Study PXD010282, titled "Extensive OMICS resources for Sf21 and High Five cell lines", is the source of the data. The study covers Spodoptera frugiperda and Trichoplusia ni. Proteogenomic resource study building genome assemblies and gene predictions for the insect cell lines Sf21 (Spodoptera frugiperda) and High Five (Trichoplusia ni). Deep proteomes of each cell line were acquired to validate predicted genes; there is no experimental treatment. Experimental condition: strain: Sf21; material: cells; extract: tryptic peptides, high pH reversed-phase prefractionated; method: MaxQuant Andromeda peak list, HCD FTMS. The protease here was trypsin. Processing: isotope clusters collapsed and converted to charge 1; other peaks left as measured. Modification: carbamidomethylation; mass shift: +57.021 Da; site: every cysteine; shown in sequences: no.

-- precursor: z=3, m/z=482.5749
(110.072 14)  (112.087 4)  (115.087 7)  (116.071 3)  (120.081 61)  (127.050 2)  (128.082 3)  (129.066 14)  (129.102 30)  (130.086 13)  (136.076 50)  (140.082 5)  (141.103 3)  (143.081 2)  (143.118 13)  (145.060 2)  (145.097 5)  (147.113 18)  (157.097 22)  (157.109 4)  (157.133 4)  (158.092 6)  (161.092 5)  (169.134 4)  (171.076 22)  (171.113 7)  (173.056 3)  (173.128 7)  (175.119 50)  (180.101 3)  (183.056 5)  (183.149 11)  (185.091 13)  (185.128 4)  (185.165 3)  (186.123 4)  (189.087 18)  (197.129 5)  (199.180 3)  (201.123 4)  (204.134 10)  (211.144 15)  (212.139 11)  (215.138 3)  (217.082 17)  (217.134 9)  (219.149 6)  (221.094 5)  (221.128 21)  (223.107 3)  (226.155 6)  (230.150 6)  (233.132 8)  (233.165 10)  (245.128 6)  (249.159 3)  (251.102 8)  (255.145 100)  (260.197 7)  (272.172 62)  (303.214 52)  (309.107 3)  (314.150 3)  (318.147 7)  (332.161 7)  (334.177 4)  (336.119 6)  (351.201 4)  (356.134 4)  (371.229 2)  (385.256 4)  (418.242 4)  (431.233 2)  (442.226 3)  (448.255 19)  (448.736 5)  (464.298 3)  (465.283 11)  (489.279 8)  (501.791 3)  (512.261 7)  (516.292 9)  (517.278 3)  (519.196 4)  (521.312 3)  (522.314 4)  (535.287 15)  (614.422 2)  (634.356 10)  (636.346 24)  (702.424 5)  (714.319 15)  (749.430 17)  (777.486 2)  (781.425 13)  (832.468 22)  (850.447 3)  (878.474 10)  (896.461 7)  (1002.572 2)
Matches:
1) TDYGIM(ox)IFADKR (0.99)
Modified residues: oxidation on M6; Formula: C64H100N16O20S; Calculated mass: 1444.7021 Da; Error: +0.6 ppm; Backbone bonds with an ion: 8 of 11; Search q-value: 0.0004; Stretches of unproven order: T1-D2, Y3-I5
Annotated peaks: Imm-R-NH3 at 112.087, Imm-F at 120.081, Imm-Y at 136.076, y(1)-H2O at 157.109, y(1)-NH3 at 158.092, y(1) at 175.119, a(2) at 189.087, b(2) at 217.082, y(2) at 303.214, GIM(ox) internal at 318.147, YGI internal at 334.177, DYG internal at 336.119, y(3) at 418.242, GIM(ox)I internal at 431.233, y(7)^2+ at 448.736, y(4) at 489.279, y(5) at 636.346, y(6) at 749.430, y(7)-CH4SO at 832.468, y(7) at 896.461, y(9)-CH4SO at 1002.572